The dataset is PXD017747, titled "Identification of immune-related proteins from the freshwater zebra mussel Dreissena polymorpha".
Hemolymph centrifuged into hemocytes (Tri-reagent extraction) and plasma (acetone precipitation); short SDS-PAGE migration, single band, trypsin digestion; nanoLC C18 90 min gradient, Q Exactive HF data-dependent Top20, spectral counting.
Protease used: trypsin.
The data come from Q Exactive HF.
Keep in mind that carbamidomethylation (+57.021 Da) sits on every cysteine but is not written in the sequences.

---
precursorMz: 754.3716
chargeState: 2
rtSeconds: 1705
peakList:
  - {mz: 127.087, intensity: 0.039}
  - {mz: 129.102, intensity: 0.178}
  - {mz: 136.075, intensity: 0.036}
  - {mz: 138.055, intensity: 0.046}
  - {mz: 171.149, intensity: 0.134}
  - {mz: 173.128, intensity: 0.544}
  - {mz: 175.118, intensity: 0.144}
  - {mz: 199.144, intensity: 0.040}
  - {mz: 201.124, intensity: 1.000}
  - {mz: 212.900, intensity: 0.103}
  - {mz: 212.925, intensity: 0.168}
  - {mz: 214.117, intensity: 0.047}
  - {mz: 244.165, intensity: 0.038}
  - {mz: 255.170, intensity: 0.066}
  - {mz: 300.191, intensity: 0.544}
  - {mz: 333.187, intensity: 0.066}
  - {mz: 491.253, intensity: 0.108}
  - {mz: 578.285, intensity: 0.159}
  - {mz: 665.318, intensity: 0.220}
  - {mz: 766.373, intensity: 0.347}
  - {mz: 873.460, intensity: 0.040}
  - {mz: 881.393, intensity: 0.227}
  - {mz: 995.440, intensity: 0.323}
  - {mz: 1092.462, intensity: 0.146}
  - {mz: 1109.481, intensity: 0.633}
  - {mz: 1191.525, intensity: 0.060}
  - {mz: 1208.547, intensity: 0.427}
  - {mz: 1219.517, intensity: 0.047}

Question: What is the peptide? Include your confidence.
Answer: SLVVNNDTSSSAASR
Chance of being right: 99%

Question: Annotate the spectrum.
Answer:
mz,ion
171.149,internal VV-28
173.128,a_2
175.118,y_1
199.144,internal VV
201.124,b_2
214.117,internal VN
300.191,b_3
333.187,y_3
491.253,y_5
578.285,y_6
665.318,y_7
766.373,y_8
881.393,y_9
995.440,y_10
1092.462,y_11-17
1109.481,y_11
1191.525,y_12-17
1208.547,y_12

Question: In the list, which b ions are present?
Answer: b2 and b3.